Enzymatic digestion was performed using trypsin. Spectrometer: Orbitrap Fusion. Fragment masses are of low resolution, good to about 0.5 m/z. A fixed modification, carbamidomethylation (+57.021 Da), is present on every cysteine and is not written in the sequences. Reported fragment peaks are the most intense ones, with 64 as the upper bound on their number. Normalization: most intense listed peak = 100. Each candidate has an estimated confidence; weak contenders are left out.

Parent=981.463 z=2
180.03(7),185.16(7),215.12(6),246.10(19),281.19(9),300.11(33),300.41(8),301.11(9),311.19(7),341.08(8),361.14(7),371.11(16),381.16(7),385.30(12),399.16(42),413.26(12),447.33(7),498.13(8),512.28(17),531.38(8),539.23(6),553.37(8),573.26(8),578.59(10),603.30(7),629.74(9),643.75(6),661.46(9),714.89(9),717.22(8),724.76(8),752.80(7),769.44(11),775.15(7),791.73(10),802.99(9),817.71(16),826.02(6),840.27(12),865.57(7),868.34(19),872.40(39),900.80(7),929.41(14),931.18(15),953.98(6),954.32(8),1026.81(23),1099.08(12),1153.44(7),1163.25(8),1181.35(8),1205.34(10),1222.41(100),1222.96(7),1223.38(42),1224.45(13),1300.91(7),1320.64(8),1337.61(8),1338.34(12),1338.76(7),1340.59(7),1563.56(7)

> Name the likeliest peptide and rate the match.
ADLVLIDPGNNYSNDDAR
Reliability: 0.99
Runners-up: none

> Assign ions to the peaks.
y(2) (246.10) | b(3) (300.11) | y(3) (361.14) | a(4) (371.11) | b(4)-18 (381.16) | b(4) (399.16) | b(5) (512.28) | y(5)-17 (573.26) | y(7) (840.27) | y(8) (954.32) | y(11)-17 (1205.34) | y(11) (1222.41) | y(12) (1337.61) | y(14) (1563.56)